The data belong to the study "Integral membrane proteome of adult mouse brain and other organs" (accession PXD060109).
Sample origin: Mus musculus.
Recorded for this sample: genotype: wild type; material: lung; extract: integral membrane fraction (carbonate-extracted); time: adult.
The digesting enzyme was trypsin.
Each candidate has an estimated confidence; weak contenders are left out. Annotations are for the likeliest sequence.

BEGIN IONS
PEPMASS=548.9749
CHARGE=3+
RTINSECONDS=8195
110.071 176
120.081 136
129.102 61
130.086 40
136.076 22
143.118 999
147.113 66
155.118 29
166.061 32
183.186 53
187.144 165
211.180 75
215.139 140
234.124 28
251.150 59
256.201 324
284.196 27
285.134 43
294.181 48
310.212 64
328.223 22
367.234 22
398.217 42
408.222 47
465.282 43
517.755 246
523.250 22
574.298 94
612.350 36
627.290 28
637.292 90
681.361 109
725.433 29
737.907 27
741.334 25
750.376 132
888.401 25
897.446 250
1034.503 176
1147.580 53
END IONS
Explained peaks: [(147.11, "y1 +K"), (294.18, "y2 +F"), (408.22, "y3 +N"), (523.25, "y4 +D"), (637.29, "y5 +N"), (750.38, "y6 +I"), (897.45, "y7 +F"), (1034.50, "y8 +H"), (517.76, "y8^2"), (1147.58, "y9 +I"), (574.30, "y9^2"), (681.36, "y11^2 +TI"), (737.91, "y12^2 +L"), (284.20, "b2 +[Carbamidomethyl]-LL"), (129.10, "y1-H2O"), (130.09, "y1-NH3"), (367.23, "b3-H2O"), (143.12, "a1"), (256.20, "a2"), (187.14, "internal LT-CO"), (215.14, "internal LT"), (251.15, "internal IH"), (285.13, "internal HF"), (310.21, "internal LTI-H2O"), (328.22, "internal LTI"), (398.22, "internal IHF"), (465.28, "internal TIIH"), (110.07, "imm(H)"), (120.08, "imm(F)")]
Proposed peptides:
1. [Carbamidomethyl]-LLTIIHFINDNFK (very likely)
Elemental formula: C78H121N19O20; Share of listed intensity explained: 91%; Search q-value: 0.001; Protein match: Cytochrome P450 2F2 (Cyp2f2, P33267); Organism: Mus musculus; Residues whose order the peaks leave open: T3-I4